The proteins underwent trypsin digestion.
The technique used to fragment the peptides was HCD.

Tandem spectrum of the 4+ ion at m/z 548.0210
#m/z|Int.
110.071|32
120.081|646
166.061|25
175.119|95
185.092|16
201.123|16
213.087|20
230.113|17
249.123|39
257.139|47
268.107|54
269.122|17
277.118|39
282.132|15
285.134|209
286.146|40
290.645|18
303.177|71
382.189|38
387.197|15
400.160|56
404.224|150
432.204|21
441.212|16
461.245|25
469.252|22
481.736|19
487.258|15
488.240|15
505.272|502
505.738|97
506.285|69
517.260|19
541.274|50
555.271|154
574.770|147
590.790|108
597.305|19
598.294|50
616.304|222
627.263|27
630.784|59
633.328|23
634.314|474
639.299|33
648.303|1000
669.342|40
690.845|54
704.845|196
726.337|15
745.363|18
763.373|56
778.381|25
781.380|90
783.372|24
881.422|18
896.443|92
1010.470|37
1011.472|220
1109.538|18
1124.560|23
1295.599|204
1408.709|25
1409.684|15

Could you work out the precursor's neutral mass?
2188.055 Da, obtained as 4 × (m/z − 1.00728).

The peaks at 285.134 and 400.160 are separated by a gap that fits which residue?
The spacing of 115.026 matches aspartate (D), whose residue mass is 115.027.

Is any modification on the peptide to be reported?
Yes. Modification list: deamidation on Q14.

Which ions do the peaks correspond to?
175.12  y1 +R
303.18  y2 +Q
404.22  y3 +T
505.27  y4 +T
634.31  y5 +Q[Deamidated]
781.38  y6 +F
597.31  y15 3+
285.13  b2 +FH
400.16  b3 +D
669.34  b5 +LR
881.42  b7 +PD
441.21  b7 2+
1010.47  b8 +E
505.74  b8 2+
1109.54  b9 +V
555.27  b9 2+
590.79  b10 2+ +A
1295.60  b11 +D
648.30  b11 2+
704.85  b12 2+ +L
778.38  b13 2+ +F
387.20  y3-NH3
487.26  y4-H2O
616.30  y5-H2O
763.37  y6-H2O
382.19  y6-H2O 2+
639.30  b11-H2O 2+
257.14  a2
185.09  PD-CO internal
213.09  PD internal
230.11  TQ internal
249.12  FQ[Deamidated]-CO internal
277.12  FQ[Deamidated] internal
627.26  PDEVAD internal
110.07  immonium H
120.08  immonium F

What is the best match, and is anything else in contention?
* FHDLRPDEVADLFQ[Deamidated]TTQR [99%]

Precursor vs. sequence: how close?
Error 0.0 ppm vs. calculated m/z 548.0210.

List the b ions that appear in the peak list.
b2, b3, b5, b7, b8, b9, b10, b11, b12 and b13.

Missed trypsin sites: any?
No site was missed.

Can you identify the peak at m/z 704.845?
m/z 704.845 is assigned as b12 2+, that is, the first 12 residues (FHDLRPDEVADL), charge 2+.